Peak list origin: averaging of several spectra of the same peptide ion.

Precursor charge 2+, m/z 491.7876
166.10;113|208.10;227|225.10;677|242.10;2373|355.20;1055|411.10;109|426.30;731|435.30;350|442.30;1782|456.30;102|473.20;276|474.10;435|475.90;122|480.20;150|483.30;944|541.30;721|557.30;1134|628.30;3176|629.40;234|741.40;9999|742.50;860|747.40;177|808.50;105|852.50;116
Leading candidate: IQLADPVAR - secure
Theoretical neutral mass: 981.5607 Da
Share of listed intensity explained: 90%
Source protein: DNA-directed RNA polymerases I, II, and III subunit RPABC1 (rpb5, Q09191)
Residues: 173-181
Protein's organism: Schizosaccharomyces pombe
Order taken from the database: P6-A8
Interpreted peaks: 442.30 is y4, 557.30 is y5, 628.30 is y6, 741.40 is y7, 435.30 is y8²⁺, 242.10 is b2, 355.20 is b3, 426.30 is b4, 541.30 is b5, 808.50 is b8, 852.50 is y8-NH3, 225.10 is b2-NH3, 629.40 is y6+i, 742.50 is y7+i

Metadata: The sample is from Schizosaccharomyces pombe. Fragmentation mode: CID. Fragment tolerance: 0.5 m/z.